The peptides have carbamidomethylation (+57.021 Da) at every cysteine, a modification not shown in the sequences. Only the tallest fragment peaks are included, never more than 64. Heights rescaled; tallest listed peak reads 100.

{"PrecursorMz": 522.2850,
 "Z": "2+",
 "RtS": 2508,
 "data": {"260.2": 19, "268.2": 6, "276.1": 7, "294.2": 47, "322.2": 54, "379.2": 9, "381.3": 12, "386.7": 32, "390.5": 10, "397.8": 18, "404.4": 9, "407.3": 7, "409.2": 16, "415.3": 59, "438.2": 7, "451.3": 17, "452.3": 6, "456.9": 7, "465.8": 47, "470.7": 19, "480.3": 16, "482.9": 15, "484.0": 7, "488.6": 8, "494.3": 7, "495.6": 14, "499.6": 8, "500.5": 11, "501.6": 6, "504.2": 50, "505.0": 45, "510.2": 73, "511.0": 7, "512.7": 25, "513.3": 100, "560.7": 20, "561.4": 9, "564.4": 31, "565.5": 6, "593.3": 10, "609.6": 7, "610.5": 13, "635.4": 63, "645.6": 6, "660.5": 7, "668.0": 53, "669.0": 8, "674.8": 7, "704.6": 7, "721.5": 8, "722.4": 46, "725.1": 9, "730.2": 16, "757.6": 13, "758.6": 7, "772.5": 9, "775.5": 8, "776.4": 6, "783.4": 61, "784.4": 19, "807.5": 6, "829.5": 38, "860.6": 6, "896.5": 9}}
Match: LTGHAIEFR (very strong)
Mods: none; Molecular formula: C47H74N14O13; Calculated mass: 1042.5560 Da; Explained intensity: 43%; Precursor neutral mass: 1042.555 Da
Fragment assignments: y2 (322.2), y3 (451.3), y4 (564.4), y5 (635.4), y6 (772.5), y6^2 (386.7), y7 (829.5), y7^2 (415.3), y8^2 (465.8), b4 (409.2), b5 (480.3), b6 (593.3), b7 (722.4), b7-H2O (704.6), a4 (381.3), parent-H2O^2 (513.3)

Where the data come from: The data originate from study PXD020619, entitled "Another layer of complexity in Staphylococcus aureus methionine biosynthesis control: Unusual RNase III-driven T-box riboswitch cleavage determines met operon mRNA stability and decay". Sample from Staphylococcus aureus subsp. aureus str. Newman. Proteolysis: trypsin. The method of fragmentation was CID. The fragment scans are low resolution (about ±0.5 m/z).